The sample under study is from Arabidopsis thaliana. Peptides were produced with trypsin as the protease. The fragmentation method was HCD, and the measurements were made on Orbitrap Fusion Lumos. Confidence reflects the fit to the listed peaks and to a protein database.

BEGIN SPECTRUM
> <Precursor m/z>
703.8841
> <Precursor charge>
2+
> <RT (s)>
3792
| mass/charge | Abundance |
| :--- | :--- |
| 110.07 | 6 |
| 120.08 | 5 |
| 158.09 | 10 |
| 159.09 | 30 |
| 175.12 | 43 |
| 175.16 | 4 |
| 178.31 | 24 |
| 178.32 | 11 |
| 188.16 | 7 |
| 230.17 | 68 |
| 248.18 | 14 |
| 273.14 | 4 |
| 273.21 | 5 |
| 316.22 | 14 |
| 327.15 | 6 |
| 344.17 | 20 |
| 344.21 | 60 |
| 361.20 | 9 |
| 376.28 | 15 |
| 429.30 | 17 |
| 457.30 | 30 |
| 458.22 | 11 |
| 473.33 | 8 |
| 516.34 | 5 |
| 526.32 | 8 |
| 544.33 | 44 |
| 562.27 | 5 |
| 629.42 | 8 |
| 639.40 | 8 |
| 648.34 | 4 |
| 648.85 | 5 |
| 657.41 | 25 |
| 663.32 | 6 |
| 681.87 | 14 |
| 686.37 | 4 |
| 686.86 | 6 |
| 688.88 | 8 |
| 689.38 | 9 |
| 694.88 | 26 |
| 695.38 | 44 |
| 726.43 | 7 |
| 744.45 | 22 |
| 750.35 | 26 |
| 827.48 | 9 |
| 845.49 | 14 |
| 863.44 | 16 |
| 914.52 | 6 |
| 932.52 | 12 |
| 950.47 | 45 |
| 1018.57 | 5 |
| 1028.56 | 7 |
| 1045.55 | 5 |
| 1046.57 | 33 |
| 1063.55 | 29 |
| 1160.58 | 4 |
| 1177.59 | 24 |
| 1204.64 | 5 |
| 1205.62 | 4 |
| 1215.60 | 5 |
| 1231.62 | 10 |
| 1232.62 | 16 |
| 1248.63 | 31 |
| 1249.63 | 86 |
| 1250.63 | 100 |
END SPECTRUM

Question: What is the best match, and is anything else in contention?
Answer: {"(tmt)-NLSISTSNWR": 0.99}

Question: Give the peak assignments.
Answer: 158.09 y1-NH3 | 159.09 imm. W | 175.12 y1 | 230.17 whole tag | 316.22 a1 | 344.17 y2-NH3 | 344.21 b1 | 361.20 y2 | 429.30 a2 | 457.30 b2 | 458.22 y3-NH3 | 516.34 a3 | 526.32 b3-H2O | 544.33 b3 | 562.27 y4 | 629.42 a4 | 639.40 b4-H2O | 657.41 b4 | 663.32 y5 | 694.88 precursor-H2O 2+ | 695.38 precursor-NH3 2+ | 726.43 b5-H2O | 744.45 b5 | 750.35 y6 | 827.48 b6-H2O | 845.49 b6 | 863.44 y7 | 914.52 b7-H2O | 932.52 b7 | 950.47 y8 | 1018.57 a8 | 1028.56 b8-H2O | 1045.55 y9-H2O | 1046.57 b8 | 1063.55 y9

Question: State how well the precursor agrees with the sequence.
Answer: Calc. m/z 703.8831, error +1.4 ppm.